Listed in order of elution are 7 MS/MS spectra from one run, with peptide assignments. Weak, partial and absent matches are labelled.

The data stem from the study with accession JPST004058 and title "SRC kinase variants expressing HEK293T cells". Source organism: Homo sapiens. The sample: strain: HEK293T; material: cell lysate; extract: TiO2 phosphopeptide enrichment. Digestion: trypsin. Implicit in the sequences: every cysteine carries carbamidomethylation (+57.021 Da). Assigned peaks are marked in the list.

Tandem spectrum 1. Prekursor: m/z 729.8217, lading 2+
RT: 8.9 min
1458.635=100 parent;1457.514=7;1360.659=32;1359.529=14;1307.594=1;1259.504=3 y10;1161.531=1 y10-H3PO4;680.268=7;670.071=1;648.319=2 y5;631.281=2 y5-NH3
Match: AKS[+79.9663]DESIKEEDK
Match confidence: 0.35
Runners-up: AKSDES[+79.9663]IKEEDK 0.25; anything else 0.40
The doubt is over which residue is modified.

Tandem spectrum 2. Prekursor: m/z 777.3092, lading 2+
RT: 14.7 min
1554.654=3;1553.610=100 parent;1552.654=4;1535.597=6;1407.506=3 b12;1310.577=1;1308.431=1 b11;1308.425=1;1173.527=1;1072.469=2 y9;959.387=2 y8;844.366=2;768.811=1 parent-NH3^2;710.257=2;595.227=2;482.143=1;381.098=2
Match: VS[+79.9663]SQIDTQDS[+79.9663]SVK
Match confidence: 0.25
Runners-up: VS[+79.9663]SQIDTQDSS[+79.9663]VK 0.20; VSS[+79.9663]QIDTQDS[+79.9663]SVK 0.15; VSS[+79.9663]QIDTQDSS[+79.9663]VK 0.15; anything else 0.25
The doubt is over which residue is modified.

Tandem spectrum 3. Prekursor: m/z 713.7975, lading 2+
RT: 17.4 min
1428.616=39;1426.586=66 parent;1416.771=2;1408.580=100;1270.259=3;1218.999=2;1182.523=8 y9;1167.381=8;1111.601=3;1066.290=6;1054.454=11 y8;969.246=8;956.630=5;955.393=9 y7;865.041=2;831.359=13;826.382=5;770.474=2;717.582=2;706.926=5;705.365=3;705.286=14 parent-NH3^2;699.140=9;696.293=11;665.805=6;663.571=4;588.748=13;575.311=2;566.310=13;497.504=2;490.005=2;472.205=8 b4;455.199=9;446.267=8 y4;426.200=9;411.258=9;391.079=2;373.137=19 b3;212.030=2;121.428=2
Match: EDQVEY[+79.9663]HEGLK
Match confidence: 0.99

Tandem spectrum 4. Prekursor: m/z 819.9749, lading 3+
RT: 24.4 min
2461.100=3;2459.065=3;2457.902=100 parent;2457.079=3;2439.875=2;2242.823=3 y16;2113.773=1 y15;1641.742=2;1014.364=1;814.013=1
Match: SQESGYY[+79.9663]DRMDY[+79.9663]EDDRLR
Match confidence: 0.15
Runners-up: SQESGY[+79.9663]YDRMDY[+79.9663]EDDRLR 0.15; SQESGY[+79.9663]Y[+79.9663]DRMDYEDDRLR 0.15; anything else 0.55
The doubt is over which residue is modified.

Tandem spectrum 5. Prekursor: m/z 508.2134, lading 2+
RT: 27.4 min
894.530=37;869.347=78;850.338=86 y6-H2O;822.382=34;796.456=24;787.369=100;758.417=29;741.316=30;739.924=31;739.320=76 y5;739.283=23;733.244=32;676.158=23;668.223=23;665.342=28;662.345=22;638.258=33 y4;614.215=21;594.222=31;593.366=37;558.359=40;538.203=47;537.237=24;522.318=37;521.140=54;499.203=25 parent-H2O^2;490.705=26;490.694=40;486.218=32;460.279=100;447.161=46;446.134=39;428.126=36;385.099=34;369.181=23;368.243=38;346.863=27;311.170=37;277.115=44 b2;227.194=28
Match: FETTY[+79.9663]FK
Match confidence: 0.90

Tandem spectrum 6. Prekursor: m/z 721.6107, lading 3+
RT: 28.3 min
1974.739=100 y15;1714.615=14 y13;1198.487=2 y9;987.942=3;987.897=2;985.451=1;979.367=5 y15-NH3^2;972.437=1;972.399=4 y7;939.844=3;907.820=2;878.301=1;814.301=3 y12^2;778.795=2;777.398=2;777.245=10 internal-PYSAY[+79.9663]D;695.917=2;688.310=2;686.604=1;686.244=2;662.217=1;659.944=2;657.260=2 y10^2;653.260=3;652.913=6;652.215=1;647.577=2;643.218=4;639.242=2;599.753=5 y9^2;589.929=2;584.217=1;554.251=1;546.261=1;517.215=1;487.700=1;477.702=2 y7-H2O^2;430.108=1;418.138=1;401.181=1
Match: STPYSAY[+79.9663]DPETY[+79.9663]TGHWK
Match confidence: 0.85
Runners-up: anything else 0.15

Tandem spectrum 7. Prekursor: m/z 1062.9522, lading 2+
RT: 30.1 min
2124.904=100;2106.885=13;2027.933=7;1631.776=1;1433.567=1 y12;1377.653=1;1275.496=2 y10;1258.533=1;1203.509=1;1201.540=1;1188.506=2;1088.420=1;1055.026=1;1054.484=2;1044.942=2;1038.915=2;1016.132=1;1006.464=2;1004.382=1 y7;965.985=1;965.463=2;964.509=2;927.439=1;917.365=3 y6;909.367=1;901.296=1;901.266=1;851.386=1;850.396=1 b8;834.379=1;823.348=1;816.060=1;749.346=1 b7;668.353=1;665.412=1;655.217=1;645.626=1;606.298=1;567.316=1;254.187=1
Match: ASEQIYGTPSSSPY[+79.9663]ECLR
Match confidence: 0.80
Runners-up: ASEQIYGTPSSS[+79.9663]PYECLR 0.05
The doubt is over which residue is modified.